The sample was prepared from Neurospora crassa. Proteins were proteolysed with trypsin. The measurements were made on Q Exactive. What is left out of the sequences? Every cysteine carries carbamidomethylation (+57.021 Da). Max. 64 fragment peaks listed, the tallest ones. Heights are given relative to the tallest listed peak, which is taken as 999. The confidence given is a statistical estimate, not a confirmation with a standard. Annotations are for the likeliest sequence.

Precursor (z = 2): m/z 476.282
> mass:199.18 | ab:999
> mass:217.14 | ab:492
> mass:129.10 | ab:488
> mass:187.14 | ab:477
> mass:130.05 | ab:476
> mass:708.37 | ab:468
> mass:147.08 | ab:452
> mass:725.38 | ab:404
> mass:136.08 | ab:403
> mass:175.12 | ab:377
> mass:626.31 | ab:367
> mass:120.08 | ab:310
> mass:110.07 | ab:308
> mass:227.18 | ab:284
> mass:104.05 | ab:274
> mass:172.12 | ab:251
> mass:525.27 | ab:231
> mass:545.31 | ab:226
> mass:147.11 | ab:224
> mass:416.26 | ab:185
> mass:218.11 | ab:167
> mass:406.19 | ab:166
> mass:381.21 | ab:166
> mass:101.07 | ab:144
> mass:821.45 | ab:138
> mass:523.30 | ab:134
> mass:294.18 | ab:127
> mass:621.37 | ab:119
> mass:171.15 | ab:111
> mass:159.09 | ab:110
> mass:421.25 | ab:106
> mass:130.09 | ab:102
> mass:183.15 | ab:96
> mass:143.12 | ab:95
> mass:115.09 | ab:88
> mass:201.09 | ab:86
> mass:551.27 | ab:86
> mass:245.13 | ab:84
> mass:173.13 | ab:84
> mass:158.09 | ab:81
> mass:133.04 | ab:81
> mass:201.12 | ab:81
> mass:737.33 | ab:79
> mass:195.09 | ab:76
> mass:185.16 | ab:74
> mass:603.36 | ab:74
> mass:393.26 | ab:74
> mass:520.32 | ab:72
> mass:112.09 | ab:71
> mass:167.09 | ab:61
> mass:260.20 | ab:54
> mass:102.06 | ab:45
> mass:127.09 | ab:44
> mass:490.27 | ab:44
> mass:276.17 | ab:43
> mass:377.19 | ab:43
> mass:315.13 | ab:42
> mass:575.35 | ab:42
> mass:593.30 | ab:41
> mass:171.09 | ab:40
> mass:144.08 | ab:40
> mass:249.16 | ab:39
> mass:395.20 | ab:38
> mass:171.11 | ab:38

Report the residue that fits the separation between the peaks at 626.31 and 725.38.
The residue mass of valine (V) is 99.07, which matches the gap of 99.07.

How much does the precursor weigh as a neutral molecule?
Using (m/z − 1.00728) × 2, the mass is 950.549 Da.

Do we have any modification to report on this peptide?
No, none to report.

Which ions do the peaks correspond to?
- y1, 147.11
- y2, 294.18
- y3, 381.21
- y5, 525.27
- y6, 626.31
- y7, 725.38
- b2, 227.18
- y1-18, 129.10
- y1-17, 130.09
- y2-18, 276.17
- a2, 199.18
- imm. F, 120.08

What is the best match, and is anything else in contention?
{"LIVTGSSFK": 0.99}

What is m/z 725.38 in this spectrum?
Ion y7 is the peak at m/z 725.38: the last 7 residues (VTGSSFK), charge 1+.

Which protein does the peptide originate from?
Deoxyribonuclease tatD (NCU03538, F5HBP0), residues 91 to 99.

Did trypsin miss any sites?
Missed sites: 0.